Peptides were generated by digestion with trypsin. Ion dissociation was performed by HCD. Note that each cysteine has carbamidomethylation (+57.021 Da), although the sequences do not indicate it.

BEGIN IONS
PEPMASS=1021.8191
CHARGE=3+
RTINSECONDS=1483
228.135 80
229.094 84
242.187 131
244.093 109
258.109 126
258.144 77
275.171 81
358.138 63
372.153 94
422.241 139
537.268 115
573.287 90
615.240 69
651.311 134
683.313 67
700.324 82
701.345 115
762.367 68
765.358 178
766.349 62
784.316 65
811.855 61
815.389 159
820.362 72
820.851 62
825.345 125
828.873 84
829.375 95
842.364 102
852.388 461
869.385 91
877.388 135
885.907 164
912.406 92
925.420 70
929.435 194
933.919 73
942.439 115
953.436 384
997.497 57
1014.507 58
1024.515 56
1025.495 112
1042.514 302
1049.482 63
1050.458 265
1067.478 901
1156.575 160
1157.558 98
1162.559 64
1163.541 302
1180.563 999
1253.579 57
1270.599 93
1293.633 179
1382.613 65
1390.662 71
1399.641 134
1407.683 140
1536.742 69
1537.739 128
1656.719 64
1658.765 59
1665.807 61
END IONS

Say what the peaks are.
m/z 1180.563: y10
m/z 1067.478: y9
m/z 852.388: y7
m/z 953.436: y8
m/z 1042.514: b9
m/z 1163.541: y10-NH3
m/z 1050.458: y9-NH3
m/z 929.435: b8
m/z 1293.633: y11
m/z 765.358: y6
m/z 885.907: b15++
m/z 1156.575: b10
m/z 815.389: b7
m/z 1407.683: y12
m/z 422.241: y3
m/z 877.388: b15-NH3++
m/z 1399.641: b12
m/z 651.311: y5
m/z 242.187: b2
m/z 1537.739: y13 isotope
m/z 258.109: internal-EQ
m/z 701.345: b6
m/z 942.439: b16++
m/z 537.268: y4
m/z 1025.495: b9-NH3
m/z 244.093: internal-DQ
m/z 829.375: b14++ isotope
m/z 372.153: internal-NEQ
m/z 1270.599: b11
m/z 912.406: b8-NH3
m/z 573.287: b5
m/z 229.094: internal-NN
m/z 828.873: b14++
m/z 700.324: b12++
m/z 275.171: y2
m/z 228.135: internal-NI
m/z 258.144: y2-NH3
m/z 933.919: b16-NH3++
m/z 820.362: b14-NH3++
m/z 1390.662: y12-NH3
m/z 1536.742: y13
m/z 1382.613: b12-NH3
m/z 1656.719: b14
m/z 1162.559: y10-H2O
m/z 1049.482: y9-H2O
m/z 358.138: internal-DQN
m/z 1253.579: b11-NH3
m/z 1024.515: b9-H2O

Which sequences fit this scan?
1) LKSEDQNNINNEQENILNTSNNDFQK (prob. 99%)

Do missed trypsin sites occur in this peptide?
Missed after K2; count 1.

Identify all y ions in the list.
y2, y3, y4, y5, y6, y7, y8, y9, y10, y11, y12 and y13.

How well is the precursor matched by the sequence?
By calculation the m/z is 1021.8132, which means an error of +5.8 ppm.